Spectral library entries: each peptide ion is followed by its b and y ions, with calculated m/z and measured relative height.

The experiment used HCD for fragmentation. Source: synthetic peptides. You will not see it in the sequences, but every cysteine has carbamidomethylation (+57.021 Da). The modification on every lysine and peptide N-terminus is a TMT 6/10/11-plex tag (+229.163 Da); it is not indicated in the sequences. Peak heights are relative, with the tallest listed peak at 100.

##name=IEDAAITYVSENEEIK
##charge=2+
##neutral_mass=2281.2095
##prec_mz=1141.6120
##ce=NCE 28
343.254 <27%> b1
376.276 <64%> y1
472.297 <26%> b2
489.360 <34%> y2
587.324 <100%> b3
618.402 <22%> y3
658.361 <30%> b4
729.398 <56%> b5
747.445 <14%> y4
842.482 <84%> b6
861.488 <22%> y5
943.530 <37%> b7
990.531 <9%> y6
1077.562 <58%> y7
1106.593 <22%> b8
1176.631 <32%> y8
1205.661 <40%> b9
1292.694 <8%> b10
1339.694 <26%> y9
1421.736 <8%> b11
1440.742 <46%> y10
1553.826 <14%> y11
1624.863 <8%> y12
1695.900 <24%> y13
1793.864 <5%> b14
1906.948 <5%> b15
1939.970 <4%> y15

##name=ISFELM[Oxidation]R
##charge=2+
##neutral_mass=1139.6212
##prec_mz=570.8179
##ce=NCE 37
175.119 <52%> y1
343.254 <25%> b1
430.286 <15%> b2
435.238 <4%> y3
577.355 <24%> b3
706.397 <100%> b4
798.381 <4%> y6
819.481 <45%> b5
966.517 <3%> b6

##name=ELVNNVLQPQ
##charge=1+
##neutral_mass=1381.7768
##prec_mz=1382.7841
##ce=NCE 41
147.076 <8%> y1
244.129 <9%> y2
359.213 <100%> b1
472.297 <85%> b2
571.365 <52%> b3
685.408 <66%> b4
799.451 <93%> b5
898.520 <19%> b6
1011.604 <6%> b7

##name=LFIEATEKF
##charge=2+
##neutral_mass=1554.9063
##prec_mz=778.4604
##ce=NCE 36
343.254 <95%> b1
490.323 <100%> b2
523.344 <48%> y2
603.407 <49%> b3
652.387 <24%> y3
695.921 <29%> b8 2+
732.449 <78%> b4
753.434 <41%> y4
803.486 <39%> b5
824.472 <60%> y5
904.534 <23%> b6
953.514 <61%> y6
1033.577 <27%> b7
1066.598 <46%> y7
1213.667 <61%> y8

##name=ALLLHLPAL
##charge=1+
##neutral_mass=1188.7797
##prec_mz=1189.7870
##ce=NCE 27
414.291 <2%> b2
527.375 <8%> b3
550.335 <3%> y5
640.460 <22%> b4
663.419 <1%> y6
776.503 <2%> y7
777.518 <47%> b5
889.587 <2%> y8
890.602 <100%> b6
987.655 <2%> b7